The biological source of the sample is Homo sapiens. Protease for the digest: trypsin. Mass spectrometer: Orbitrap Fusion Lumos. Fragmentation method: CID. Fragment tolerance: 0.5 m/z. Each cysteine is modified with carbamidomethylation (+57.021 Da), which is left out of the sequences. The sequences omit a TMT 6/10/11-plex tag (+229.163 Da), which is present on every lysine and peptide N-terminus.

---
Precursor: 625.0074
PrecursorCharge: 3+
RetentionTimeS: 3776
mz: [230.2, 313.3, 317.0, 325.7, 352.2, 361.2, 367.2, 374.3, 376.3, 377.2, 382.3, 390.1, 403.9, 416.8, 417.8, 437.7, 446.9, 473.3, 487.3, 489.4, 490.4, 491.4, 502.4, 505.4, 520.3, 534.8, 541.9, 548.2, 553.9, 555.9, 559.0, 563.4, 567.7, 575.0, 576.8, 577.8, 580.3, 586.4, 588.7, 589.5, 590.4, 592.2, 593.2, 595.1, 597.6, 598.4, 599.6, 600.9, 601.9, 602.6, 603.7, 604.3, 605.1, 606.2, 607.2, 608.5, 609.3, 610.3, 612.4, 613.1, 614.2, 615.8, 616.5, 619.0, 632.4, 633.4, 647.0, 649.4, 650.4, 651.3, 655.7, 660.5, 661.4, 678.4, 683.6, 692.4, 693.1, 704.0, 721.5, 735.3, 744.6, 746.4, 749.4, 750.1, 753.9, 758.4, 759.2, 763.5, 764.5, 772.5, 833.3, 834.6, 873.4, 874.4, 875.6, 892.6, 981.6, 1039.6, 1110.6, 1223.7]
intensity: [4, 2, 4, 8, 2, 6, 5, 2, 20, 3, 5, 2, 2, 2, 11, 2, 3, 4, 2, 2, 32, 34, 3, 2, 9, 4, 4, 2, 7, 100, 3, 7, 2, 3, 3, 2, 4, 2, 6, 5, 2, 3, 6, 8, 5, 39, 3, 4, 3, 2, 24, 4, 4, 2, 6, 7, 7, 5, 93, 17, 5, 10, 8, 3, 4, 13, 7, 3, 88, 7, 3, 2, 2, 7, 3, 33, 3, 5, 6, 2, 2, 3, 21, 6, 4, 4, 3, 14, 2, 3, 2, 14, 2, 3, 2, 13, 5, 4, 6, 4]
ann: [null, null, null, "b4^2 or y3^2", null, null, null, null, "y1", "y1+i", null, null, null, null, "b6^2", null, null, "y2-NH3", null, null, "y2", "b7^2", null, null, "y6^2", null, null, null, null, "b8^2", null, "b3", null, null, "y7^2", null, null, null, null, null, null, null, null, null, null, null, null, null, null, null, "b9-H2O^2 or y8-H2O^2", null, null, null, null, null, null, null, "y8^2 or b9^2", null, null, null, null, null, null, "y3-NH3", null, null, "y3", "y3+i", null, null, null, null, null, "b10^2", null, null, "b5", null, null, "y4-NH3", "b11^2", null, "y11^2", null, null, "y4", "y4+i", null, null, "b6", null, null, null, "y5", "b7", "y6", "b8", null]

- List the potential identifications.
  HPVSALM(+15.99)EICNK
Reliability: near certain, 99%

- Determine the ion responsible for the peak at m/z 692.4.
  m/z 692.4 is b10^2: the first 10 residues (HPVSALMEIC), charge 2+.